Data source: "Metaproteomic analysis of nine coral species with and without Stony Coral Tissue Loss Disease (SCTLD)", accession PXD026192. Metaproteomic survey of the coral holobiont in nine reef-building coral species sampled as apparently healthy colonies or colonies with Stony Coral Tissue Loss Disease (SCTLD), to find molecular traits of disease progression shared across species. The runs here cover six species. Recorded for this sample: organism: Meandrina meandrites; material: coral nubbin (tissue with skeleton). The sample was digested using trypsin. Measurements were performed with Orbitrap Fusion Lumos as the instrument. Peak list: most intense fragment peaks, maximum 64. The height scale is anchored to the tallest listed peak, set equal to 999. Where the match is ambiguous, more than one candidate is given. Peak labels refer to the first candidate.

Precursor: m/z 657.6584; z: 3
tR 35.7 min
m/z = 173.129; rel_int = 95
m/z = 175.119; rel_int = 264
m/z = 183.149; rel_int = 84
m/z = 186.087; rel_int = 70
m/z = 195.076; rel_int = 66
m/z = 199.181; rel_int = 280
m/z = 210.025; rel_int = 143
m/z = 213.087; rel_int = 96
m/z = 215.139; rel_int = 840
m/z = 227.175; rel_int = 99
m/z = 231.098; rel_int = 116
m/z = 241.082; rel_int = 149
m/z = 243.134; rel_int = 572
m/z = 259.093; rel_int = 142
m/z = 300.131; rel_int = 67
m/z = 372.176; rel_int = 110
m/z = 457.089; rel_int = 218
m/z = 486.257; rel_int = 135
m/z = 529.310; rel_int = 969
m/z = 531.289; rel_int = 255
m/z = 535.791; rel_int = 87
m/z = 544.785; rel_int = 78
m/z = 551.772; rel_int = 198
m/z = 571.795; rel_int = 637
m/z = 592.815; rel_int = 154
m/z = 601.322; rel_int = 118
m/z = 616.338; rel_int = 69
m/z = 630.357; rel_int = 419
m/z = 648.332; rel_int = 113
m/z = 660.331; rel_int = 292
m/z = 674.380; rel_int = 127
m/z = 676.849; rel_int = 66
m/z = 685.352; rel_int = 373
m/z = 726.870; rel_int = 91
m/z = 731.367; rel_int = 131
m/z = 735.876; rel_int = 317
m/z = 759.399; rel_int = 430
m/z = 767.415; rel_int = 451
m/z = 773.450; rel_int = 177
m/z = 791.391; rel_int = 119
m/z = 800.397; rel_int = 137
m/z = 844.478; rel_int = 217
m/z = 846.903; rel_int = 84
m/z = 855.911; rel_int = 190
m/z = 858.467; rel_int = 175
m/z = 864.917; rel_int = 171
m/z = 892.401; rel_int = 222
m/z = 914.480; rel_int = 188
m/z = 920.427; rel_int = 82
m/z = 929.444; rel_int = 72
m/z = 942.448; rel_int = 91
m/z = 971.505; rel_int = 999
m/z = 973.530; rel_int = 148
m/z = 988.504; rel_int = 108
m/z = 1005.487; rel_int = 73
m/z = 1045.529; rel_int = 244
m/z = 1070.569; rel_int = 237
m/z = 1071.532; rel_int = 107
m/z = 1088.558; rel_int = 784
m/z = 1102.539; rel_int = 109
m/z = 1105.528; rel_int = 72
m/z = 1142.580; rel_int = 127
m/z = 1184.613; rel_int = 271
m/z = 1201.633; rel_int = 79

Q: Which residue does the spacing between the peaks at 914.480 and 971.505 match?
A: Spacing 57.025 -> glycine (G), residue mass 57.021.

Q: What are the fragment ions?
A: 175.119 (y(1)); 186.087 (int GQ); 213.087 (int ET-H2O); 215.139 (a(2)); 231.098 (int ET); 241.082 (int EE-H2O); 243.134 (b(2)); 259.093 (int EE); 300.131 (int GQN); 372.176 (b(3)); 486.257 (y(9)²⁺); 529.310 (y(5)); 535.791 (y(10)²⁺); 592.815 (y(11)²⁺); 630.357 (y(6)); 648.332 (y(12)-NH3²⁺); 685.352 (y(13)²⁺); 726.870 (y(14)-H2O²⁺); 735.876 (y(14)²⁺); 767.415 (y(7)); 791.391 (y(15)-H2O²⁺); 800.397 (y(15)²⁺); 855.911 (y(16)-H2O²⁺); 864.917 (y(16)²⁺); 914.480 (y(8)); 920.427 (y(17)-H2O²⁺); 929.444 (y(17)²⁺); 971.505 (y(9)); 1070.569 (y(10)); 1184.613 (y(11))

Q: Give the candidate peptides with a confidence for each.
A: LEEETGQNVGFHTPGSLR [0.99]

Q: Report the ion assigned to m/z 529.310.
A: The ion observed at m/z 529.310 is y(5). It represents the last 5 residues (PGSLR), charge 1+.